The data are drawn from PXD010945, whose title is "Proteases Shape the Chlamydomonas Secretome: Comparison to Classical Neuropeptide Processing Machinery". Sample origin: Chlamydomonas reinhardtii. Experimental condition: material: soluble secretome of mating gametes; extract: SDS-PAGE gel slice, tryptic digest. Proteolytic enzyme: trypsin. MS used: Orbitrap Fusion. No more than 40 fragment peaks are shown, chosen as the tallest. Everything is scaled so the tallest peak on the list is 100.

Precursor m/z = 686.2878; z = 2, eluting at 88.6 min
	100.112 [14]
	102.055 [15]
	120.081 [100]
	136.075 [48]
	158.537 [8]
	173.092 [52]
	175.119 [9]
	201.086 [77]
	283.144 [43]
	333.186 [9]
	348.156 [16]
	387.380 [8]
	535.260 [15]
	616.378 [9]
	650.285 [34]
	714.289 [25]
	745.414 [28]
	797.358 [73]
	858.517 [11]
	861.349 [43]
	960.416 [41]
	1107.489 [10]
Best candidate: AEFYFDYNM(ox)R [0.99]
Mods: oxidation on M9 | Calculated monoisotopic mass: 1370.5601 Da | Precursor mass error: +0.7 ppm | Intensity explained: 76% | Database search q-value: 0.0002 | Precursor neutral mass: 1370.561 Da
Ions assigned: {"175.119": "y_1", "714.289": "y_5", "861.349": "y_6", "201.086": "b_2", "348.156": "b_3", "535.260": "y_4-64", "797.358": "y_6-64", "960.416": "y_7-64", "1107.489": "y_8-64", "173.092": "a_2", "102.055": "imm. E", "120.081": "imm. F", "136.075": "imm. Y"}